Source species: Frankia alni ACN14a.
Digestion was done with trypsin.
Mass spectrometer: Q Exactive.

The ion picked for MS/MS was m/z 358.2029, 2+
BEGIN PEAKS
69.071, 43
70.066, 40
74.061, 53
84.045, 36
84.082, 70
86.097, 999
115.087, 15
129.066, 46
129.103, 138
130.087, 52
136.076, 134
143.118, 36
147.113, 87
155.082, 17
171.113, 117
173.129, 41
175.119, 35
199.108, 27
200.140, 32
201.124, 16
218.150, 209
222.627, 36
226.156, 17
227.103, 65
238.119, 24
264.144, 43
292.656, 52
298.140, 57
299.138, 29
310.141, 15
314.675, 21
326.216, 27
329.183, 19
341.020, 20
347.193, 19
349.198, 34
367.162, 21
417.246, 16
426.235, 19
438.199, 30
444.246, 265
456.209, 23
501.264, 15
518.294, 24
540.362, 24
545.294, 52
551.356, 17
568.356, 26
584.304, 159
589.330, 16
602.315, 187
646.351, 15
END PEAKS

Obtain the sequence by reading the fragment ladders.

The neutral mass is 714.391 Da for the 2+ precursor at m/z 358.2029.

y series, C-terminal residue first, counted from water plus a proton (19.018):
y1 147.113: +128.095 = K
y2 218.150: +71.037 = A
y3 347.193: +129.043 = E
y4 444.246: +97.053 = P
y5 545.294: +101.048 = T
y6 602.315: +57.021 = G
What remains between the final y ion and the whole peptide (MH+)? 113.08 = L/I

Answer: the peptide is IGTPEAK, with calculated mass 714.391 Da. Note that the steps do not separate L from I.

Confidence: 0.99
What each peak is: 147.113 = y1+, 218.150 = y2+, 347.193 = y3+, 444.246 = y4+, 222.627 = y4++, 545.294 = y5+, 602.315 = y6+, 171.113 = b2+, 129.103 = y1-H2O+, 130.087 = y1-NH3+, 200.140 = y2-H2O+, 201.124 = y2-NH3+, 329.183 = y3-H2O+, 426.235 = y4-H2O+, 264.144 = y5-H2O++, 584.304 = y6-H2O+, 292.656 = y6-H2O++, 143.118 = a2+, 349.198 = p-H2O++, 199.108 = internal-TP, 227.103 = internal-PE, 298.140 = internal-PEA, 70.066 = imm P, 74.061 = imm T, 84.045 = imm E-H2O, 84.082 = imm K-NH3, 86.097 = imm L/I